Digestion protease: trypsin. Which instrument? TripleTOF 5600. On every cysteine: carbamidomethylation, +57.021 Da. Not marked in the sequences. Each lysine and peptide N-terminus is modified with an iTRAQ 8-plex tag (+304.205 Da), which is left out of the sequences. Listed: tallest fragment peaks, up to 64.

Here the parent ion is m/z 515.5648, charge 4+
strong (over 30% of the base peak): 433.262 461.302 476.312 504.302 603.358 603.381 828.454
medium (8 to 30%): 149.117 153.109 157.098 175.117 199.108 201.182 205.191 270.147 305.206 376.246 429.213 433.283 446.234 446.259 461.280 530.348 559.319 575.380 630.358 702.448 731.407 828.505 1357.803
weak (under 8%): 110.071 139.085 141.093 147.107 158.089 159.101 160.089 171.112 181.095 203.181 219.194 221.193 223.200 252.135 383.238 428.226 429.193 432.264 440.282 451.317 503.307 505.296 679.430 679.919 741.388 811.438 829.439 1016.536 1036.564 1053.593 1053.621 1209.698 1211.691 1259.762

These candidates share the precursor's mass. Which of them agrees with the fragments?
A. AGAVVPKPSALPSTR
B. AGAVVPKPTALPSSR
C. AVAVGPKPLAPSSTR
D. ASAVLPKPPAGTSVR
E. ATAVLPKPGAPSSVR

The answer is B, AGAVVPKPTALPSSR.

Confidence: 0.99
Assigned peaks:
m/z 175.12: y1
m/z 446.23: y4
m/z 559.32: y5
m/z 630.36: y6
m/z 731.41: y7
m/z 828.45: y8
m/z 1357.80: y10
m/z 376.25: b1
m/z 504.30: b3
m/z 603.38: b4
m/z 702.45: b5
m/z 158.09: y1-NH3
m/z 428.23: y4-H2O
m/z 429.21: y4-NH3
m/z 811.44: y8-NH3
m/z 476.31: a3
m/z 575.38: a4
m/z 171.11: int. AV
m/z 181.10: int. PT-H2O
m/z 199.11: int. PT